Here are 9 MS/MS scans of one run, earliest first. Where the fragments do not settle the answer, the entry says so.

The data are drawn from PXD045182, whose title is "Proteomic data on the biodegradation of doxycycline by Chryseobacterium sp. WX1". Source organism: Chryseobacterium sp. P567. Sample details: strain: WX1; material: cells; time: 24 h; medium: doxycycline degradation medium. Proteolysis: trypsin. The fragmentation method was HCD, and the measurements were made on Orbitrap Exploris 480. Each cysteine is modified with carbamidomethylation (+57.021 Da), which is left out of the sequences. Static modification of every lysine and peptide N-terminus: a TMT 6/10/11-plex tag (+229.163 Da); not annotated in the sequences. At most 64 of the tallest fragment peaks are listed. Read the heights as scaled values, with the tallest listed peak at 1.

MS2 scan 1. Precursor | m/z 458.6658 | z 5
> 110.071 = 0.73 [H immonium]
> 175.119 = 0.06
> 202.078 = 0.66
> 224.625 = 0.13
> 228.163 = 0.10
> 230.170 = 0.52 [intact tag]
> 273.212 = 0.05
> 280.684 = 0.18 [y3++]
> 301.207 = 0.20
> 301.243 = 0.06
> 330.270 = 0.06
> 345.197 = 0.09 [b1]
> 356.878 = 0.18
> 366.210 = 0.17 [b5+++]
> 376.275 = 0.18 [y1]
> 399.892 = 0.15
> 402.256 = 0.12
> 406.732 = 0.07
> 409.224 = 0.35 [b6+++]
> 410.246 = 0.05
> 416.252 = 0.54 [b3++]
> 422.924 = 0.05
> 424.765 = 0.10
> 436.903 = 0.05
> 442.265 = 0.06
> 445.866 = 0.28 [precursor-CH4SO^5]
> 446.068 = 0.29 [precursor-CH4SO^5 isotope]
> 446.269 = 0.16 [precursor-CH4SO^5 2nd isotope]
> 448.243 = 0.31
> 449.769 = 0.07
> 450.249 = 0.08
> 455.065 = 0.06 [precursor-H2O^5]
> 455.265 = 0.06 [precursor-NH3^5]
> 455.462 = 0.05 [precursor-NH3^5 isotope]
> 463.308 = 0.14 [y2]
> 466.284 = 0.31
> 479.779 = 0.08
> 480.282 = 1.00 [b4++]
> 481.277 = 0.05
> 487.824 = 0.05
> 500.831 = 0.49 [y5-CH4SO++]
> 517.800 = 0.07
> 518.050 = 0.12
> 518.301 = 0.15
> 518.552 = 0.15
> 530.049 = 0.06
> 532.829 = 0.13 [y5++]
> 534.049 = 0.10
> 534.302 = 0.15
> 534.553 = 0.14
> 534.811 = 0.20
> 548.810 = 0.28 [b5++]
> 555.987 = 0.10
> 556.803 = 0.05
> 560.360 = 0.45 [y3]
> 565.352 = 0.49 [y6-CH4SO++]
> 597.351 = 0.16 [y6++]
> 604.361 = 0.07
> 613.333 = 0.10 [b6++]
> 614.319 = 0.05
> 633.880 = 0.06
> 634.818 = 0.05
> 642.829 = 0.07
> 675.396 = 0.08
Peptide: DKEQHEM[Oxidation]KPSK, 90%
Formula: C88[13C]16H173N21[15N]4O29S
Observed mass: 2288.293 Da

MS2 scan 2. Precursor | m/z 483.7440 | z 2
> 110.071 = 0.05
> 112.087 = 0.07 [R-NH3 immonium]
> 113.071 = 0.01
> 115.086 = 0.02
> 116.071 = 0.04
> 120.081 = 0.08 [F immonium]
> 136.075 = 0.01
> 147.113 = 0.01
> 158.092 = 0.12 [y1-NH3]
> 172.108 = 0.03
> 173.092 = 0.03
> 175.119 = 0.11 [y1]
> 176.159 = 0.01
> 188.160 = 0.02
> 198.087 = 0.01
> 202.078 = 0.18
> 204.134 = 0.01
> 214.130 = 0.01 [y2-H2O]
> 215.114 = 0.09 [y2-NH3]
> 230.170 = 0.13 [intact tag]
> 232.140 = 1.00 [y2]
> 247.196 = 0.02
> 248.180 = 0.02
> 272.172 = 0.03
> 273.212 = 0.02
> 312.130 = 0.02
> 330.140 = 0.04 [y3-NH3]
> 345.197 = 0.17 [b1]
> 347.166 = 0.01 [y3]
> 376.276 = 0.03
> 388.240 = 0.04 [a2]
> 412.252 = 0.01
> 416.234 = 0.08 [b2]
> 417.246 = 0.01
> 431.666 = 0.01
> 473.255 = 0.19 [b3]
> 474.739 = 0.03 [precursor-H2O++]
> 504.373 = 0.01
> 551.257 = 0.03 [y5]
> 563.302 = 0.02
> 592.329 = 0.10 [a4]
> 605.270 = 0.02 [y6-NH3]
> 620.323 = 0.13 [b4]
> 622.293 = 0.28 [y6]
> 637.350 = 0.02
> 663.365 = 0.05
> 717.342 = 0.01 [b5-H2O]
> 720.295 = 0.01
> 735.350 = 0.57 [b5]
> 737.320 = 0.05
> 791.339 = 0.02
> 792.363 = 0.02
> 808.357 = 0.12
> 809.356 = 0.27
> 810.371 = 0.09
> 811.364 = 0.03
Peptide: DAGFDGR, 60%; alternatively ADGFDGR, 10%
These differ by one swap of neighbours.
Observed mass: 965.473 Da

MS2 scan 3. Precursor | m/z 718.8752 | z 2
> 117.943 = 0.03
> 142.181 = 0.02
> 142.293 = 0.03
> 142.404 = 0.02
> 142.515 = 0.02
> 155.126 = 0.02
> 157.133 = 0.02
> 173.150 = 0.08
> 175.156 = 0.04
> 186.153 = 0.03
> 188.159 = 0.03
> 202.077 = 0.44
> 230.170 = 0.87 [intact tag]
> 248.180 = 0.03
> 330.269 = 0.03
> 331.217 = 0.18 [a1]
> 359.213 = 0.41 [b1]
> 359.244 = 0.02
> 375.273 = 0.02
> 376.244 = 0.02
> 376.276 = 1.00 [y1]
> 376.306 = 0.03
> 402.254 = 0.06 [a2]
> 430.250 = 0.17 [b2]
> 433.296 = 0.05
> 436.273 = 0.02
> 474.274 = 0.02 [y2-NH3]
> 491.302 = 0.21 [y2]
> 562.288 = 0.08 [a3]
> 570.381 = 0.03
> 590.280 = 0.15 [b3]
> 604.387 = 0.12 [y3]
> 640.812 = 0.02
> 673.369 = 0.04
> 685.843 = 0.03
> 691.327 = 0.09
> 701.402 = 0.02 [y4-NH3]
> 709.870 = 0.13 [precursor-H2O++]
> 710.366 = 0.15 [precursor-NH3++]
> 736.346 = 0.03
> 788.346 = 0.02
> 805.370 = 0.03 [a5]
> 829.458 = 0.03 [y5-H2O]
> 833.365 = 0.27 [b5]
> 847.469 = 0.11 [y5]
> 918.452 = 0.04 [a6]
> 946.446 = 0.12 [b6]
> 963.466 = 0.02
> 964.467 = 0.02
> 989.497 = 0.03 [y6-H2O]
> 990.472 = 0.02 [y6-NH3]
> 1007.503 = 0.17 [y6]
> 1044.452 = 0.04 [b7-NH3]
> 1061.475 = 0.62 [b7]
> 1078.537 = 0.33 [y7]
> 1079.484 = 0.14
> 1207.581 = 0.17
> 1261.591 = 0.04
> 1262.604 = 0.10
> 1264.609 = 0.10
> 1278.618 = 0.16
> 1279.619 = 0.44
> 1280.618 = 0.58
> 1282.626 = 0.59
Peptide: EACENLDK, 90%
Formula: C54[13C]8H103N13[15N]2O21S
Observed mass: 1435.736 Da

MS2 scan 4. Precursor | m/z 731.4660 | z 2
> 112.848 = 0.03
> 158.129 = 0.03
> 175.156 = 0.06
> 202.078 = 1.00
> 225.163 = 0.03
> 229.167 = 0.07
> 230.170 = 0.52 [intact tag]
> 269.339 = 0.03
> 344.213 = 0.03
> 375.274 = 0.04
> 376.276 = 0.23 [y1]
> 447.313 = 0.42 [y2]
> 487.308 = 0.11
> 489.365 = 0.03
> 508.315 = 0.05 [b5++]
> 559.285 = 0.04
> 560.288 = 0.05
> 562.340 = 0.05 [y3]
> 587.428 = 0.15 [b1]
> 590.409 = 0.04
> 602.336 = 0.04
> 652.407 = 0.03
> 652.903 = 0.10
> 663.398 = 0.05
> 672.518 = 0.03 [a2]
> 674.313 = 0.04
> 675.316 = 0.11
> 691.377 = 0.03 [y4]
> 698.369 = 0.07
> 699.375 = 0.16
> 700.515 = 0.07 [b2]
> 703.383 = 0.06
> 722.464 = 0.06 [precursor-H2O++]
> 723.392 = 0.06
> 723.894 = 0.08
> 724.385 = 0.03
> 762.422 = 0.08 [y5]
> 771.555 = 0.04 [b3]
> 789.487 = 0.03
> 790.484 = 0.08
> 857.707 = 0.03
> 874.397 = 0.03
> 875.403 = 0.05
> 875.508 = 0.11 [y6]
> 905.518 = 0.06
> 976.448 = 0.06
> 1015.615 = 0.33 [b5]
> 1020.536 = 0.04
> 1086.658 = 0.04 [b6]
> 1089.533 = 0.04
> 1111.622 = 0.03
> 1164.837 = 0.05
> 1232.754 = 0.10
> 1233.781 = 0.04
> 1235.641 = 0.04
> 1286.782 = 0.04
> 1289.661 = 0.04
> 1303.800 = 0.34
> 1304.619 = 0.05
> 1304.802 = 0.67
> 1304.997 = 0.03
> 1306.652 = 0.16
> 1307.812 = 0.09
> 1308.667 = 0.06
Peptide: KIAEDAK, 90%
Formula: C57[13C]12H119N12[15N]3O18
Observed mass: 1460.917 Da

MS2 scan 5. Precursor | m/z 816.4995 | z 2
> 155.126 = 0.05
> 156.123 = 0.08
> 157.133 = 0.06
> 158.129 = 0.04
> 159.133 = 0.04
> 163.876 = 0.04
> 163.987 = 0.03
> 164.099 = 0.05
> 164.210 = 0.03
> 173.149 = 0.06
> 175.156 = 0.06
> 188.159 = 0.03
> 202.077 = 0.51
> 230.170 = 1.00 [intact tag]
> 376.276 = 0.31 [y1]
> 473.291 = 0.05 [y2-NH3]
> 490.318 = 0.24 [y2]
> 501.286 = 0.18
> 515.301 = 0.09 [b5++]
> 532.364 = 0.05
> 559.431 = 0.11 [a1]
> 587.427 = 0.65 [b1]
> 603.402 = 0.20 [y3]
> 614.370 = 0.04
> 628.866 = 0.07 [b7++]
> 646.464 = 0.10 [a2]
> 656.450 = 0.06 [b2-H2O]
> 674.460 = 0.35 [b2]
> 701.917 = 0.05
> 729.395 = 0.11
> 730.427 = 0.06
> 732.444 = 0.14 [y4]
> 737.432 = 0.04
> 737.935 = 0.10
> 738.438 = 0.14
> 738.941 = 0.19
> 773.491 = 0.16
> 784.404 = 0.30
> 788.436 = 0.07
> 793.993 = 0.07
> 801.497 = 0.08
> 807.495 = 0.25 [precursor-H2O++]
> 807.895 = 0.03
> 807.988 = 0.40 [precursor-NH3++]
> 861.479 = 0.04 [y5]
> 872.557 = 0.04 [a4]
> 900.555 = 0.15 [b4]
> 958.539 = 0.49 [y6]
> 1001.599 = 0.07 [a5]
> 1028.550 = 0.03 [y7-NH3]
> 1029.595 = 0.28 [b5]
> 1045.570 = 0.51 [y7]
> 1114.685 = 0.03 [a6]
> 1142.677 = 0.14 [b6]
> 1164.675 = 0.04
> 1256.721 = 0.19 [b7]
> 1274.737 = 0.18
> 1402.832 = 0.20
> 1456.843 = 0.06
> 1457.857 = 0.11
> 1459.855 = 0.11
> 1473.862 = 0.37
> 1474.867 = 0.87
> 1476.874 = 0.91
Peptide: KSPEEINK, 98%
Formula: C64[13C]12H129N14[15N]3O21
Observed mass: 1630.984 Da

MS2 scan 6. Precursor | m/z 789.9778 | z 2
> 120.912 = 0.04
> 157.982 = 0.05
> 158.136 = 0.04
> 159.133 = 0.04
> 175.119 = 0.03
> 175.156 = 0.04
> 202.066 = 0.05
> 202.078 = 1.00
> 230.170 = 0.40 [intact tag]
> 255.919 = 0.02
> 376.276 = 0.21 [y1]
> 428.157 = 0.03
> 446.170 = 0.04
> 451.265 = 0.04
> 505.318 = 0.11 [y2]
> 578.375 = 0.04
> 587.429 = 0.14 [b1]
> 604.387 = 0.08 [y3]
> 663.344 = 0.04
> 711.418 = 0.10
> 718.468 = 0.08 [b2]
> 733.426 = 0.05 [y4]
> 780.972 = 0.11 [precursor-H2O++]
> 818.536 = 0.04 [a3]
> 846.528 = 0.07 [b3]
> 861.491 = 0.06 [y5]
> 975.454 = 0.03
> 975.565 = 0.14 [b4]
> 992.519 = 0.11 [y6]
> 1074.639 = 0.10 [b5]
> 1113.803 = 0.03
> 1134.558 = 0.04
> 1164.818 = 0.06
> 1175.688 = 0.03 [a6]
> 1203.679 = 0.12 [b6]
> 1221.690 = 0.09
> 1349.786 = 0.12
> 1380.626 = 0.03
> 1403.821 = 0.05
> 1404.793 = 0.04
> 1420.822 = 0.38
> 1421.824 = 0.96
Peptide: KMQEVEK, 95%
Formula: C61[13C]12H126N13[15N]3O19S
Observed mass: 1577.941 Da

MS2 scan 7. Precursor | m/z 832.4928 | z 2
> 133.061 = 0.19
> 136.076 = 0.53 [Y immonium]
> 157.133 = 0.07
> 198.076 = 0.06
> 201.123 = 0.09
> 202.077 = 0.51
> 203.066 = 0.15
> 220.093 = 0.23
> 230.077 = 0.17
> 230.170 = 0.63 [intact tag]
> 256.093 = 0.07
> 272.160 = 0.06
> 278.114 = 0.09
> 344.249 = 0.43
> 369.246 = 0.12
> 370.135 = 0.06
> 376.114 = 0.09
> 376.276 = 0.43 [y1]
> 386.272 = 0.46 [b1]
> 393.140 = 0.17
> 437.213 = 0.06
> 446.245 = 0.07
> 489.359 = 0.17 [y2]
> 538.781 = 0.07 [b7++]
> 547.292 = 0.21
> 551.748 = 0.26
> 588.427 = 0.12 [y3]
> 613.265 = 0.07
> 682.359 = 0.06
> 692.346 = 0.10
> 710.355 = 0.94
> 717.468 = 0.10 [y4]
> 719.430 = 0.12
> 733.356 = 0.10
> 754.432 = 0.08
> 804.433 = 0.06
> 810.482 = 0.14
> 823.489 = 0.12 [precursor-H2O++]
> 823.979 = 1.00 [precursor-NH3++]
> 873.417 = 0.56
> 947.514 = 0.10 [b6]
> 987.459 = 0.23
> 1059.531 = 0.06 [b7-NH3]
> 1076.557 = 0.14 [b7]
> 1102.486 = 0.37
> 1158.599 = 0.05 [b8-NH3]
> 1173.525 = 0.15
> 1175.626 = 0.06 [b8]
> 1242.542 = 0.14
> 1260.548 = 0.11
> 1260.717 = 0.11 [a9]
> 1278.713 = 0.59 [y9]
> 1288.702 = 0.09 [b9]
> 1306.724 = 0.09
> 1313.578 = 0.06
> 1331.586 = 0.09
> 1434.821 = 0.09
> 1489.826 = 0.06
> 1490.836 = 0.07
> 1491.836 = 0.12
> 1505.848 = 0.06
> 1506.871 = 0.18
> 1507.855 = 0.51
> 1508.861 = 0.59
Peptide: RPYTAEEVLK, 80%
Observed mass: 1662.971 Da

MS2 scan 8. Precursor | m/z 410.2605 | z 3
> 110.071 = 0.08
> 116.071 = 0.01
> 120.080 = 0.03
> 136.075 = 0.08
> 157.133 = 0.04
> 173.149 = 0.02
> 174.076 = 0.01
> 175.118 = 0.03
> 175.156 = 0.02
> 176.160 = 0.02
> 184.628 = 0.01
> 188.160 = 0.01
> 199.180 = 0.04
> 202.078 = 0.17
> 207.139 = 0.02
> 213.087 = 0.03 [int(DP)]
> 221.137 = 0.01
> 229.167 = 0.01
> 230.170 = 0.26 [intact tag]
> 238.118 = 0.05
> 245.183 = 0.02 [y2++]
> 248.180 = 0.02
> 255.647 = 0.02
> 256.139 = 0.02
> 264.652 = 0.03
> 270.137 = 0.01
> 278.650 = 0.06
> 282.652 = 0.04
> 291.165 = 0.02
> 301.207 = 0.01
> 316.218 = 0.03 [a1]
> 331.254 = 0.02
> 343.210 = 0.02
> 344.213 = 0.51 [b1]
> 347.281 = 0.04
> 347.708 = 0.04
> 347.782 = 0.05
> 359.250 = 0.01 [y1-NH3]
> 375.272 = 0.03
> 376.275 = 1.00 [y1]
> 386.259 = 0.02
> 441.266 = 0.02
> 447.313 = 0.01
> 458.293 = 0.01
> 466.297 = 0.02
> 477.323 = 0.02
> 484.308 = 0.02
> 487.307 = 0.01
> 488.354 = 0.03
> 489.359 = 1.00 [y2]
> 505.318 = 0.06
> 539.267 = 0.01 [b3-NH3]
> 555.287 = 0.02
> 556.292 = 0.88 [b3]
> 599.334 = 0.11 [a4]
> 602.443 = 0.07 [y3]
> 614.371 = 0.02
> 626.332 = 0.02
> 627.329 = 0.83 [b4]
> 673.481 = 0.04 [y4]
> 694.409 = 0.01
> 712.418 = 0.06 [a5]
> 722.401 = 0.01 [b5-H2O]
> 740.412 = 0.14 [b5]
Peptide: NDPAILK, 50%; alternatively NPDAILK, 30%
These differ by one swap of neighbours.
Observed mass: 1227.760 Da

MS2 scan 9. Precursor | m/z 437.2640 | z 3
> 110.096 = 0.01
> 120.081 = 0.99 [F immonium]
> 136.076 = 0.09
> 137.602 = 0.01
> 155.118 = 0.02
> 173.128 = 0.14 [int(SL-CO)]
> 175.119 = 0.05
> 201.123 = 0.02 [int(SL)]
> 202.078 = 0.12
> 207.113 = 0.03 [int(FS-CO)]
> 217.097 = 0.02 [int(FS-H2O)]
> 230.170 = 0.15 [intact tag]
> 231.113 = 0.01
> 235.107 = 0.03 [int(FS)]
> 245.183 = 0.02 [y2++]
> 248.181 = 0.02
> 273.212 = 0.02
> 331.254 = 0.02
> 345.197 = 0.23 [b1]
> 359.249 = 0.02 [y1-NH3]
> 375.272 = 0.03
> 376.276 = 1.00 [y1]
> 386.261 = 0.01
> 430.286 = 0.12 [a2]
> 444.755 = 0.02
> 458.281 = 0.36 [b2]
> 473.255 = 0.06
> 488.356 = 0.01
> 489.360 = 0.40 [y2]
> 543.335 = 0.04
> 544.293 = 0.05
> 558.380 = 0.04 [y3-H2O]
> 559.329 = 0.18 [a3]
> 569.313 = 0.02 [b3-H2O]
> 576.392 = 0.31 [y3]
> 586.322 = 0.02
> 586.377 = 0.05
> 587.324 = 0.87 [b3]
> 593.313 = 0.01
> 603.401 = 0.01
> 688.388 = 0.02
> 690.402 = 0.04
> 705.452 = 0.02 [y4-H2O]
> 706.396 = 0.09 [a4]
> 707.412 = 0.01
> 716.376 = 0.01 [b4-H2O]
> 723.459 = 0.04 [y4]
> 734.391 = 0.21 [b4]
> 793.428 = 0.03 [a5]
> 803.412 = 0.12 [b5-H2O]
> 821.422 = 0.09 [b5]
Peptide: DLEFSLK, 95%
Formula: C55[13C]8H102N10[15N]2O17
Observed mass: 1308.770 Da